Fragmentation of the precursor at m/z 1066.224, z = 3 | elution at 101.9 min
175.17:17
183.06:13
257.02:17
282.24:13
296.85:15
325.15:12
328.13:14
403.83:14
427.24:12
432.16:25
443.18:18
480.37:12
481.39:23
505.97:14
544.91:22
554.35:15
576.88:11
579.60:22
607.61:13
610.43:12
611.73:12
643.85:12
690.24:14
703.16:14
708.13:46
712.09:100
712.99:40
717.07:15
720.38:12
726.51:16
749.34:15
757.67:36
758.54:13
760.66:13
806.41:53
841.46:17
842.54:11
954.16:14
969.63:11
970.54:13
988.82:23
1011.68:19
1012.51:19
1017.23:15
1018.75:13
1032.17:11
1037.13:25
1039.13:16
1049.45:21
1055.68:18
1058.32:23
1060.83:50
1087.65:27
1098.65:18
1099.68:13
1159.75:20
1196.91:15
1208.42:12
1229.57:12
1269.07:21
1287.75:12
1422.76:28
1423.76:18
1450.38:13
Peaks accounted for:
175.17 y1 +R
432.16 y4 +GTV
726.51 y6 +FF
841.46 y7 +D
1011.68 y9 +GL
1098.65 y10 +S
1422.76 y14
712.09 y14^2
1055.68 y20^2
806.41 b7
403.83 b7^2
1087.65 b10 +PLA
643.85 b12^2 +AQ
708.13 b13^2 +Q
757.67 b14^2 +V
1099.68 y10 iso1
1423.76 y14 iso1
Shortlist:
1) NRFLSTSPLAAQQVFNPGGLSGLDFFGTVR	0.99
Formula: C145H222N40O42
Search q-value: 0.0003

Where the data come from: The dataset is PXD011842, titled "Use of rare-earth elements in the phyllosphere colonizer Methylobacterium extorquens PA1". organism=Methylorubrum extorquens PA1. Sample conditions: strain: PA1; material: bacterial cells. The proteins had been digested by trypsin. Recorded with HCD fragmentation (instrument: Orbitrap Fusion). Fragments were measured at unit resolution, so match them within 0.5 m/z.